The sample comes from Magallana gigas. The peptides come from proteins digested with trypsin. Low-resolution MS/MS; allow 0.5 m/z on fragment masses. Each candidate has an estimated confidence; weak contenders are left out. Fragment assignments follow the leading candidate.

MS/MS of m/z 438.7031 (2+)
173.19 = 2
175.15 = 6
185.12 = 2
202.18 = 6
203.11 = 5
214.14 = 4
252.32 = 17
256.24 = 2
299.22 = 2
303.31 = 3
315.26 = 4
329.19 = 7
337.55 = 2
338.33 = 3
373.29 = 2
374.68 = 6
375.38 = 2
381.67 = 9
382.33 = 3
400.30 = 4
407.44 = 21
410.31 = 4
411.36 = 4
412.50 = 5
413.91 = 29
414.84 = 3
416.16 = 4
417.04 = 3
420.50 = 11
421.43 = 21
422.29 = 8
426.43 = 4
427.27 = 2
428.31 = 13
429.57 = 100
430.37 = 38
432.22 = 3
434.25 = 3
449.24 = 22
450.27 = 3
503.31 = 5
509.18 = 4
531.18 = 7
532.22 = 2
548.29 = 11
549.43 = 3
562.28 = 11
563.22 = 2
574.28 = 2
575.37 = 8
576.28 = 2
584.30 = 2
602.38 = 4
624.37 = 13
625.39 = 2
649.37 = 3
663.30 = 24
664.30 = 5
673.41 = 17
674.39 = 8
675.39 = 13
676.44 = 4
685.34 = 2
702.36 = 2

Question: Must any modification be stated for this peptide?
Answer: Yes, it carries carbamidomethylation on C7.

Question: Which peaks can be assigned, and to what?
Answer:
y1	175.15
b3	214.14
b4	329.19
y6++	381.67
a5	400.30
b5	428.31
prec-H2O++	429.57
y3-NH3	432.22
y3	449.24
y3 iso1	450.27
y4	548.29
y4 iso1	549.43
y5	663.30
y5 iso1	664.30
b7-NH3	685.34
b7	702.36

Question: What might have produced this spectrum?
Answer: GGVDVNC[+57.0215]R (prob. 0.99)

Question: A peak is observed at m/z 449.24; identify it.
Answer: The signal at m/z 449.24 corresponds to y3, namely the last 3 residues (NCR), charge 1+.

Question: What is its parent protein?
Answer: Caseinolytic peptidase B-like protein (A0A8W8KT93), residues 106 to 113; it is shared, with other genes numbering 2.

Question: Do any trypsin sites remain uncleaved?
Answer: No.

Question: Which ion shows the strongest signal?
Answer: The ion at m/z 429.57 is prec-H2O++, corresponding to the whole peptide after loss of water.